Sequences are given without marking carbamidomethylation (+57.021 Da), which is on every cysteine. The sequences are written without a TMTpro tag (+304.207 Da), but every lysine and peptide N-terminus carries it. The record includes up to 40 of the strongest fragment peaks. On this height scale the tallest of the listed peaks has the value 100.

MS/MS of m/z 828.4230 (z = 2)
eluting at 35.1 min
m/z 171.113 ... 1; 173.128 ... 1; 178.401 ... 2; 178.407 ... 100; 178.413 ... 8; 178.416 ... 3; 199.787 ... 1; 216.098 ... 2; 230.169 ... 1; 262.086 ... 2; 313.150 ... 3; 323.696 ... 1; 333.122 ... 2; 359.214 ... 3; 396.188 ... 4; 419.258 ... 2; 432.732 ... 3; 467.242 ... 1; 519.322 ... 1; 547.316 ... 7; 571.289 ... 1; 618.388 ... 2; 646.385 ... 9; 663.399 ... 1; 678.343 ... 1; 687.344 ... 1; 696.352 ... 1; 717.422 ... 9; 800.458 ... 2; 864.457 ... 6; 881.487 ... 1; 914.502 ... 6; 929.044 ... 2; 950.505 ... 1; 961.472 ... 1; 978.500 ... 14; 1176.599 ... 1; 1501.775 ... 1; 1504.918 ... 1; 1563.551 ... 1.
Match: NQVAM(+15.99)NPTNTVF [99%]
Modified residues: oxidation on M5
Elemental formula: C65[13C]7H115N17[15N]2O23S
Calculated monoisotopic mass: 1654.8309 Da
Explained intensity: 32%
Bond coverage: 7 of 11
Protein: Heat shock cognate 71 kDa protein (HSPA8, P11142)
Location: 57-68
Species: Homo sapiens
Observed mass: 1654.831 Da
Termini: one end was not made by the enzyme
Residues whose order the peaks leave open: P7-T8, N9-F12
Matched peaks:
678.343: y6
419.258: b1
547.316: b2
646.385: b3
717.422: b4
864.457: b5
978.500: b6
1176.599: b8
800.458: b5-CH4SO
914.502: b6-CH4SO
961.472: b6-NH3
519.322: a2
618.388: a3
950.505: a6
313.150: int NPT
333.122: int AM(+15.99)N

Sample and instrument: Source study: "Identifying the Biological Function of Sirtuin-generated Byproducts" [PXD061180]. Species sampled: Homo sapiens. Conditions of this sample: strain: HCT116; material: cell lysate; extract: soluble fraction after 48-58 °C heat gradient; multiplexed treatments: water control, O-acetyl-ADP-ribose, ADP-ribose, nicotinamide, NAD, AMP (1 mM each). Peptides were generated by digestion with trypsin. For these measurements the instrument was Orbitrap Fusion Lumos and fragmentation was done by HCD.